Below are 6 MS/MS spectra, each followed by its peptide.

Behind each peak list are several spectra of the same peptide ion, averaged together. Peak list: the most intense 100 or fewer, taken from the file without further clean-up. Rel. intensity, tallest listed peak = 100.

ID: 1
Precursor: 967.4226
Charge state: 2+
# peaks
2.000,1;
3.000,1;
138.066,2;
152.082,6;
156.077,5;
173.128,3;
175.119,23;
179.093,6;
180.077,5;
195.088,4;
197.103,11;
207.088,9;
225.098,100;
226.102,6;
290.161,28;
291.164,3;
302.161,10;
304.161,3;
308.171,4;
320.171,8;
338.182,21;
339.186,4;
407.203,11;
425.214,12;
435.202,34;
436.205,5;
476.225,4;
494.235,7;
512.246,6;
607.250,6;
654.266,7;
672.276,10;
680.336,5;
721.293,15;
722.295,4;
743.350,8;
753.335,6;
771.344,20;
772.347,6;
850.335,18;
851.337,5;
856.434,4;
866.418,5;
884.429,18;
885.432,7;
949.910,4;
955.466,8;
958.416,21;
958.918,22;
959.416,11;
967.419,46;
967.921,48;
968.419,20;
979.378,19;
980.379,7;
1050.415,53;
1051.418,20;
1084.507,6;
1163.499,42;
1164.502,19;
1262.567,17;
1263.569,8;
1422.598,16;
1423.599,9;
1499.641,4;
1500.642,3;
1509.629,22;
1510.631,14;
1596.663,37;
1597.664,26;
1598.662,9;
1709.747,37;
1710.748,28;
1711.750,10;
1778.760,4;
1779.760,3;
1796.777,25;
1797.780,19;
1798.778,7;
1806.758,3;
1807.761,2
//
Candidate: HSLSSC[+57.0215]VIAEENGDMER
Estimated probability: 99%
Other contenders: none
Share of listed intensity explained: 92%
Peak annotations: {"175.119": "y1 +R", "304.161": "y2 +E", "435.202": "y3 +M", "607.250": "y5 +GD", "721.293": "y6 +N", "850.335": "y7 +E", "979.378": "y8 +E", "1050.415": "y9 +A", "1163.499": "y10 +I", "1262.567": "y11 +V", "1422.598": "y12 +C[+57.0215]", "1509.629": "y13 +S", "1596.663": "y14 +S", "1709.747": "y15 +L", "1796.777": "y16 +S", "225.098": "b2 +HS", "338.182": "b3 +L", "425.214": "b4 +S", "512.246": "b5 +S", "672.276": "b6 +C[+57.0215]", "771.344": "b7 +V", "884.429": "b8 +I", "955.466": "b9 +A", "1084.507": "b10 +E", "1499.641": "b14", "1778.760": "y16-H2O", "207.088": "b2-H2O", "320.171": "b3-H2O", "407.203": "b4-H2O", "494.235": "b5-H2O", "654.266": "b6-H2O", "753.335": "b7-H2O", "866.418": "b8-H2O", "197.103": "a2", "743.350": "a7", "856.434": "a8", "958.416": "p-H2O++", "967.419": "p++", "226.102": "b2 13C", "339.186": "b3 13C", "436.205": "y3 13C", "722.295": "y6 13C", "772.347": "b7 13C", "851.337": "y7 13C", "885.432": "b8 13C", "958.918": "p-H2O++ 13C", "959.416": "p-H2O++ 13C2", "967.921": "p++ 13C", "968.419": "p++ 13C2", "980.379": "y8 13C", "1051.418": "y9 13C", "1164.502": "y10 13C", "1263.569": "y11 13C", "1423.599": "y12 13C", "1500.642": "b14 13C", "1510.631": "y13 13C", "1597.664": "y14 13C", "1598.662": "y14 13C2", "1710.748": "y15 13C", "1711.750": "y15 13C2", "1779.760": "y16-H2O 13C", "1797.780": "y16 13C", "1798.778": "y16 13C2"}

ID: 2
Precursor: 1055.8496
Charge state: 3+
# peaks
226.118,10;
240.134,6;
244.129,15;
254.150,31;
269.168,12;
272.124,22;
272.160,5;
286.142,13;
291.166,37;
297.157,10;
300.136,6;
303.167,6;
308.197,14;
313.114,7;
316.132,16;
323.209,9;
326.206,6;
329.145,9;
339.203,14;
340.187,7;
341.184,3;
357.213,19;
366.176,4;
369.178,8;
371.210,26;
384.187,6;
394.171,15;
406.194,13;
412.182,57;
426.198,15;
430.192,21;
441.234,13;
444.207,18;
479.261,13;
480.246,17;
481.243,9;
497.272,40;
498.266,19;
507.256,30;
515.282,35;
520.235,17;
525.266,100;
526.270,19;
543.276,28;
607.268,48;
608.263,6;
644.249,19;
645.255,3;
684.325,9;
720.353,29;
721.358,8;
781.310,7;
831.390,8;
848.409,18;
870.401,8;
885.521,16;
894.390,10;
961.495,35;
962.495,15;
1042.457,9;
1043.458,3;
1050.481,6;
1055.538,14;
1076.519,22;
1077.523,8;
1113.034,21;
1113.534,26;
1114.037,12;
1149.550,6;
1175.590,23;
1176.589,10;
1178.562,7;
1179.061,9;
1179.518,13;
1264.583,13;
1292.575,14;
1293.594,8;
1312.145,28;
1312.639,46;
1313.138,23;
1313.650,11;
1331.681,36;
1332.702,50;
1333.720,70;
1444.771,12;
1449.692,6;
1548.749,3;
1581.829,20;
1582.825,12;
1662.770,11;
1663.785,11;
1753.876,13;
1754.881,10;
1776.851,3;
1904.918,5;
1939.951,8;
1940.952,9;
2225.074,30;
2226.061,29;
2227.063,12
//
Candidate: GTLN[+0.9840]GVPAVMPGMWGDHLGVVDLQLSNN[+0.9840]SGK
Estimated probability: 98%
Other contenders: none
Share of listed intensity explained: 66%
Peak annotations: {"291.166": "y3 +SGK", "406.194": "y4 +N[+0.9840]", "520.235": "y5 +N", "607.268": "y6 +S", "720.353": "y7 +L", "848.409": "y8 +Q", "961.495": "y9 +L", "481.243": "y9++", "1076.519": "y10 +D", "1175.590": "y11 +V", "1331.681": "y13 +GV", "1444.771": "y14 +L", "1581.829": "y15 +H", "1753.876": "y17 +GD", "1939.951": "y18 +W", "2225.074": "y21 +PGM", "1113.034": "y21++", "1178.562": "y22++ +M", "1312.145": "y25++ +PAV", "272.160": "b3 +GTL", "444.207": "b5 +N[+0.9840]G", "543.276": "b6 +V", "831.390": "y8-NH3", "254.150": "b3-H2O", "369.178": "b4-H2O", "426.198": "b5-H2O", "525.266": "b6-H2O", "515.282": "a6", "272.124": "internal N[+0.9840]GV", "286.142": "internal LN[+0.9840]G", "366.176": "internal DHL", "430.192": "internal LSNN[+0.9840]", "644.249": "internal PGMWGD", "526.270": "b6-H2O 13C", "608.263": "y6 13C", "645.255": "internal PGMWGD 13C", "721.358": "y7 13C", "962.495": "y9 13C", "1077.523": "y10 13C", "1113.534": "y21++ 13C", "1114.037": "y21++ 13C2", "1176.589": "y11 13C", "1179.061": "y22++ 13C", "1312.639": "y25++ 13C", "1313.138": "y25++ 13C2", "1313.650": "y25++ 13C3", "1332.702": "y13 13C", "1333.720": "y13 13C2", "1582.825": "y15 13C", "1754.881": "y17 13C", "1940.952": "y18 13C", "2226.061": "y21 13C", "2227.063": "y21 13C2"}

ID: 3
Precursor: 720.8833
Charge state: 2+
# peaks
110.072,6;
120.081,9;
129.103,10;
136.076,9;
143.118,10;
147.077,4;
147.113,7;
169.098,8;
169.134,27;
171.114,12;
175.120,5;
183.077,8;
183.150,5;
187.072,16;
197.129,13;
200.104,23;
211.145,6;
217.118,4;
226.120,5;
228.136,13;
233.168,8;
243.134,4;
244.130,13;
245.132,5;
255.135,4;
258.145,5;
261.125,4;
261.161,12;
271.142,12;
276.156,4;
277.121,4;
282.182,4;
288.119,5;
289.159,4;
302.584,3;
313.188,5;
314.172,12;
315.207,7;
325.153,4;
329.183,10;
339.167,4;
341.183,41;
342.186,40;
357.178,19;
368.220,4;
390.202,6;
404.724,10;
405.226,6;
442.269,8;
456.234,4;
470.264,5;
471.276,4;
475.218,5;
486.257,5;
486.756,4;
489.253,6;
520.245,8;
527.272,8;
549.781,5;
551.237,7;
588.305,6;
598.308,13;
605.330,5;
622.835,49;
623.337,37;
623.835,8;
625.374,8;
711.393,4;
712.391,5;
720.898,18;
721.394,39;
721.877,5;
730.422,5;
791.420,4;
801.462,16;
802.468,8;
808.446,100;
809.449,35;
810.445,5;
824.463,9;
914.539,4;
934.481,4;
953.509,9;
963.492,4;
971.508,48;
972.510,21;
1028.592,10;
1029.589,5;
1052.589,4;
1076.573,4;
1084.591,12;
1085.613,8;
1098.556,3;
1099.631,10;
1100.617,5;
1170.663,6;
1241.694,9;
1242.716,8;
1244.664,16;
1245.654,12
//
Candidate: GLGEIYPIAASHGR
Estimated probability: 99%
Other contenders: none
Share of listed intensity explained: 36%
Peak annotations: {"175.120": "y1 +R", "456.234": "y4 +SHG", "527.272": "y5 +A", "598.308": "y6 +A", "711.393": "y7 +I", "808.446": "y8 +P", "404.724": "y8++", "971.508": "y9 +Y", "486.257": "y9++", "1084.591": "y10 +I", "171.114": "b2 +GL", "228.136": "b3 +G", "357.178": "b4 +E", "470.264": "b5 +I", "791.420": "y8-NH3", "953.509": "y9-H2O", "339.167": "b4-H2O", "143.118": "a2", "329.183": "a4", "442.269": "a5", "282.182": "internal PIA", "110.072": "immonium H", "136.076": "immonium Y", "405.226": "y8++ 13C", "486.756": "y9++ 13C", "809.449": "y8 13C", "810.445": "y8 13C2", "972.510": "y9 13C", "1085.613": "y10 13C"}

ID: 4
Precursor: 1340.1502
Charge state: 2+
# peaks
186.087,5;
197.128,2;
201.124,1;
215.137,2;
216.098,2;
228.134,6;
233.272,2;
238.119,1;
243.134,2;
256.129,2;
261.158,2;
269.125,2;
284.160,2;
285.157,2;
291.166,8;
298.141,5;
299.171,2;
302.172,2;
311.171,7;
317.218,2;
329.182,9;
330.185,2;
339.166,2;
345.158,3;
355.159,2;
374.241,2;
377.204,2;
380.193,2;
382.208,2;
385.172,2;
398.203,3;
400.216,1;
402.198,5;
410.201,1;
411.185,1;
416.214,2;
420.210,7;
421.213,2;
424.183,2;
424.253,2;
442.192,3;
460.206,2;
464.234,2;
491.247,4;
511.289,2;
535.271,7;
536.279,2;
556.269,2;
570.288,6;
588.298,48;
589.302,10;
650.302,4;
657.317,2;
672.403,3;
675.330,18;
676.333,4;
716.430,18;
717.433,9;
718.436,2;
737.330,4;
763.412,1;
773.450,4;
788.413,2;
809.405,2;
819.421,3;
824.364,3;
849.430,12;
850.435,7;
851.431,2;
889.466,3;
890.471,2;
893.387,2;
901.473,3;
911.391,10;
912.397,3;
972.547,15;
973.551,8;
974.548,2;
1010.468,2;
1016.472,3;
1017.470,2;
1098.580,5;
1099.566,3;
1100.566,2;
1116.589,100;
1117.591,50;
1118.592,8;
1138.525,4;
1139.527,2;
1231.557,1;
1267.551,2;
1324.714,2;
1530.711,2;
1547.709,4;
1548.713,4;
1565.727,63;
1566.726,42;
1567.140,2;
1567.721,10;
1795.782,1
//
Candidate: HFIDALGTMKGQIEGAVSSSDASTEK
Estimated probability: 90%
Other contenders: none
Share of listed intensity explained: 27%
Peak annotations: {"377.204": "y3 +TEK", "464.234": "y4 +S", "535.271": "y5 +A", "650.302": "y6 +D", "737.330": "y7 +S", "824.364": "y8 +S", "911.391": "y9 +S", "1010.468": "y10 +V", "1138.525": "y12 +GA", "1267.551": "y13 +E", "1565.727": "y16 +GQI", "893.387": "y9-H2O", "1547.709": "y16-H2O", "228.134": "internal GAV", "299.171": "internal GQI", "536.279": "y5 13C", "912.397": "y9 13C", "1139.527": "y12 13C", "1548.713": "y16-H2O 13C", "1566.726": "y16 13C", "1567.721": "y16 13C2"}

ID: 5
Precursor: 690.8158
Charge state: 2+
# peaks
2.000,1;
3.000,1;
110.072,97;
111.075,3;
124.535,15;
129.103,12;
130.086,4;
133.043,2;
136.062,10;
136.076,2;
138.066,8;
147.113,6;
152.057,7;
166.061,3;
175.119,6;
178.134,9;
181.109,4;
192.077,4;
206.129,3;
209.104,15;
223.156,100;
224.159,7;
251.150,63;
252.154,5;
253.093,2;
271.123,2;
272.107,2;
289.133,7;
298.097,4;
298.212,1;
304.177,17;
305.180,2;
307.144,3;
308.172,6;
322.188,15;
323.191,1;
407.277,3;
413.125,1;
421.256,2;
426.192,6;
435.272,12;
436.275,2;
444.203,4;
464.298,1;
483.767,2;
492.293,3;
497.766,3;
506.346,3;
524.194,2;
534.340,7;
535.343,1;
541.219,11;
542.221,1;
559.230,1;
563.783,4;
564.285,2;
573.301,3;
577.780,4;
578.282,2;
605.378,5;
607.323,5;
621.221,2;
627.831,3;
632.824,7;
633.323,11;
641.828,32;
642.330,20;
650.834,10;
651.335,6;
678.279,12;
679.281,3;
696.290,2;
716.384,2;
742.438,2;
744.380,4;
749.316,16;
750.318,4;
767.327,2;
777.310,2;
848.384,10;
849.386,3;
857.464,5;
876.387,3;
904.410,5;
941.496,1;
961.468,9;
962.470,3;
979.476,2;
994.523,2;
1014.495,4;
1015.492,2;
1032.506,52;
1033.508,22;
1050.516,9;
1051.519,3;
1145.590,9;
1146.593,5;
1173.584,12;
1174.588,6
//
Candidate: HIALVAHDH[+79.9663]C[+57.0215]K
Estimated probability: 99%
Other contenders: none
Share of listed intensity explained: 55%
Peak annotations: {"147.113": "y1 +K", "307.144": "y2 +C[+57.0215]", "251.150": "b2 +HI", "322.188": "b3 +A", "435.272": "b4 +L", "534.340": "b5 +V", "605.378": "b6 +A", "742.438": "b7 +H", "857.464": "b8 +D", "129.103": "y1-H2O", "130.086": "y1-NH3", "289.133": "y2-H2O", "304.177": "b3-H2O", "223.156": "a2", "407.277": "a4", "506.346": "a5", "641.828": "p-H3PO4++", "181.109": "internal AH-CO", "209.104": "internal AH", "253.093": "internal HD", "298.212": "internal IAL", "308.172": "internal VAH", "421.256": "internal LVAH", "110.072": "immonium H", "133.043": "immonium C(cam)", "111.075": "immonium H 13C", "224.159": "a2 13C", "252.154": "b2 13C", "305.180": "b3-H2O 13C", "323.191": "b3 13C", "436.275": "b4 13C", "535.343": "b5 13C", "642.330": "p-H3PO4++ 13C"}

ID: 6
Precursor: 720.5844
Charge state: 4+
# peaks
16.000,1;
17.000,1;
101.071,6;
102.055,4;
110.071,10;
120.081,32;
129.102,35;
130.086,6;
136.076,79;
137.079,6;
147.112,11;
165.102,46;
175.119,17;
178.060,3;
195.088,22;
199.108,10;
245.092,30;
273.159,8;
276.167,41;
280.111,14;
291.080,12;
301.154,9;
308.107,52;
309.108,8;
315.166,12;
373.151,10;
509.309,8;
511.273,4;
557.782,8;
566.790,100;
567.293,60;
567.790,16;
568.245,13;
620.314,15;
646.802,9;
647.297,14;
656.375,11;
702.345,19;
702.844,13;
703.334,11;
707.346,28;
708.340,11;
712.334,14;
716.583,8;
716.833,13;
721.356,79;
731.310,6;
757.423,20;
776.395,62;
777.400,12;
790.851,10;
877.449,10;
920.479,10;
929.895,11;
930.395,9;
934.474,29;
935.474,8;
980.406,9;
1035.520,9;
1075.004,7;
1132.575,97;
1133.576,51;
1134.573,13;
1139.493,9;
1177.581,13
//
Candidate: GHSSAQYSGEIKGYDYDTYTFYAKK
Estimated probability: 90%
Other contenders: none
Share of listed intensity explained: 24%
Peak annotations: {"147.112": "y1 +K", "509.309": "y4 +YAK", "656.375": "y5 +F", "757.423": "y6 +T", "920.479": "y7 +Y", "511.273": "y8++ +T", "1075.004": "y18++", "195.088": "b2 +GH", "568.245": "b6", "731.310": "b7 +Y", "790.851": "b15++", "929.895": "b17++ +YD", "129.102": "y1-H2O", "130.086": "y1-NH3", "101.071": "immonium Q", "102.055": "immonium E", "110.071": "immonium H", "120.081": "immonium F", "136.076": "immonium Y", "137.079": "immonium Y 13C", "930.395": "b17++ 13C"}

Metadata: Species: Escherichia coli. Fragment ions were generated by HCD.